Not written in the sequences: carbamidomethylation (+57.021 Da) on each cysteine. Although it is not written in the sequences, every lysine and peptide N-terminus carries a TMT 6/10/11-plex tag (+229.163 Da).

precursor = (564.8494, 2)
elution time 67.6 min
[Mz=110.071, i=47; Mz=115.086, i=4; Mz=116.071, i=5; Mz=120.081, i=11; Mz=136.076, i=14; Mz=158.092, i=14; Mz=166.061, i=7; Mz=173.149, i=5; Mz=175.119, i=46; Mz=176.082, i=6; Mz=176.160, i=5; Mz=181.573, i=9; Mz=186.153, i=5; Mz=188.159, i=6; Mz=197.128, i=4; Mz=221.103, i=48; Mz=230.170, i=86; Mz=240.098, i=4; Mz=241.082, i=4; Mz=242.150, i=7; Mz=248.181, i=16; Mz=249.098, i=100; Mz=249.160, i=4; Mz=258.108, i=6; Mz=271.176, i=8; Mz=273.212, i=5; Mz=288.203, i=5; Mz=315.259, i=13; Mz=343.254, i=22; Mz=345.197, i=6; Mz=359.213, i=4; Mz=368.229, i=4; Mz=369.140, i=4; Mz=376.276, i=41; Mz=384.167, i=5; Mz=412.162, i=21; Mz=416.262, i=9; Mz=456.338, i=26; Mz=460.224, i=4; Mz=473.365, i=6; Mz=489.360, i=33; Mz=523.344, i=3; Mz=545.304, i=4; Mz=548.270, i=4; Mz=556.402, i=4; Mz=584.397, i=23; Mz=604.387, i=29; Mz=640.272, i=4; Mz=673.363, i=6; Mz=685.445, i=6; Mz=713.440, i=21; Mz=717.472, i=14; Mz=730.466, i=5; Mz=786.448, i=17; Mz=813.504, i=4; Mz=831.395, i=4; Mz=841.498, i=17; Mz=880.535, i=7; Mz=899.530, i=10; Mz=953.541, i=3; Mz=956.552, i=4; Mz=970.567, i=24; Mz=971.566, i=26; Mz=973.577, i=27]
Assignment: LIQEQLR, 75% or LLQEQLR, 10% or LIQEQIR, 10%
Leucine and isoleucine cannot be told apart here.
Neutral mass: 1127.684 Da
Ion assignments under the best match: [(230.17, "whole tag"), (175.12, "y1"), (456.34, "b2"), (584.40, "b3"), (343.25, "b1"), (713.44, "b4"), (786.45, "y6"), (841.50, "b5"), (158.09, "y1-NH3"), (315.26, "a1"), (416.26, "y3"), (271.18, "y2-NH3"), (685.45, "a4"), (673.36, "y5"), (288.20, "y2"), (813.50, "a5"), (556.40, "a3"), (545.30, "y4")]

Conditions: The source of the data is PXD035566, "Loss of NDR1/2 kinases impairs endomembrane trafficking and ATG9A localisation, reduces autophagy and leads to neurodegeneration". Organism(s): Mus musculus. The sample: strain: C57BL/6J background; material: hippocampus; time: postnatal day 20; extract: total proteome (phospho-enrichment flow-through), high-pH reversed-phase fraction; tmt mix: 5 control and 5 Ndr1/2 double knockout hippocampi; fraction: high-pH fraction 4. The protease used was trypsin. Peptides were fragmented with HCD and the spectra were recorded on Orbitrap Eclipse.